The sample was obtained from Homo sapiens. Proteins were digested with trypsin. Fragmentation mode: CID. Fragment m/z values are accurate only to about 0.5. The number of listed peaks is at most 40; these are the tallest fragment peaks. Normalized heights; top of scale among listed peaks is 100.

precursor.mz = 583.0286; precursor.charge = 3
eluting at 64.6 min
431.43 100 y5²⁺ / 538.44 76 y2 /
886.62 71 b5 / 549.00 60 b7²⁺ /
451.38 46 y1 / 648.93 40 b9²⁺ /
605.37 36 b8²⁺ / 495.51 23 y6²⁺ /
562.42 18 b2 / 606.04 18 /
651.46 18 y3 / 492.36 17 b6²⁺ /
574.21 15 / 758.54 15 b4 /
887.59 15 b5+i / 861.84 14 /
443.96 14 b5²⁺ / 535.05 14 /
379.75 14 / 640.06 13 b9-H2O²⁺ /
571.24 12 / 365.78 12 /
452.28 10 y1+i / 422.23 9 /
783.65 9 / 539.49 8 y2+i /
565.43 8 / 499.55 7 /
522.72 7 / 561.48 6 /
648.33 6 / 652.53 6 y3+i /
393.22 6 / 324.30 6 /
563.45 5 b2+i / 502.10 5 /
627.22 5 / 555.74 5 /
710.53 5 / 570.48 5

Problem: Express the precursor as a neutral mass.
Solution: Neutral mass: 1746.064 Da; formula: (m/z − 1.00728) × 3.

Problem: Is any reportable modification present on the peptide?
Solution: Yes. Reportable: a TMTpro tag on the N-terminus and a TMTpro tag on K10.

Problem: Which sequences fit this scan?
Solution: (+304.21)-QEPVQPLLSK(+304.21)
Confidence: almost certain, 99%

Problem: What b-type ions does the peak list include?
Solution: b2, b4, b5, b6, b7, b8 and b9.

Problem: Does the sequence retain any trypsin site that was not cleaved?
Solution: There are none.

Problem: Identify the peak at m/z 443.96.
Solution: The peak at m/z 443.96 is assigned to b5²⁺, which represents the first 5 residues (QEPVQ), charge 2+.